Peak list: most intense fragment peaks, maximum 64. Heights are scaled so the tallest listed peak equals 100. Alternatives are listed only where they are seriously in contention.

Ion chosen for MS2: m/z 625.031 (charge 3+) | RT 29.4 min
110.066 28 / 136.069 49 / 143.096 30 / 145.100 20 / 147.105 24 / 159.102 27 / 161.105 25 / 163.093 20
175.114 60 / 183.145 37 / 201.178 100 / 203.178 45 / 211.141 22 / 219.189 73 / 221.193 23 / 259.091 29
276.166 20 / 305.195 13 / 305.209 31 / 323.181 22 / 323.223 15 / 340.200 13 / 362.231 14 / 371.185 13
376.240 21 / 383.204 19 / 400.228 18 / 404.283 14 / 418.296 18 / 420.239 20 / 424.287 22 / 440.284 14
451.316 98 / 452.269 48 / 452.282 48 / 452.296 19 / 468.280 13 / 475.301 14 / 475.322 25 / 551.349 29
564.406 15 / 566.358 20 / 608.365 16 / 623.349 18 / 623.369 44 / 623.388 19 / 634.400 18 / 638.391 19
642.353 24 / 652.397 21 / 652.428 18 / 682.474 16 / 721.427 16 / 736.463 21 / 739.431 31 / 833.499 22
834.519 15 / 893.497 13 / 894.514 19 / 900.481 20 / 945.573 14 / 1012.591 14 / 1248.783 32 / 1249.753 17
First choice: [+304.2054]-FVTSPGFPLGDK[+304.2054], probability 0.99
Backbone bonds with an ion: 9 of 11; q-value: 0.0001; Source protein: Serine hydroxymethyltransferase (Ahy_A04g019426, A0A445DG07); Location: 498-509; Neutral mass: 1872.071 Da
Fragment ions: 424.287 = a1 | 451.316 = y1 | 452.282 = b1 | 551.349 = b2 | 623.369 = y3 | 652.397 = b3 | 721.427 = b4-H2O | 736.463 = y4 | 739.431 = b4 | 833.499 = y5 | 893.497 = b6

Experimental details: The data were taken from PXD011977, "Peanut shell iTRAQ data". The sample is from Arachis hypogaea. Sample conditions: run type: fraction series; material: shell; extract: high-pH reversed-phase peptide fraction; itraq channels: mixed treatment conditions. The digest was prepared with trypsin. Which instrument? TripleTOF 5600.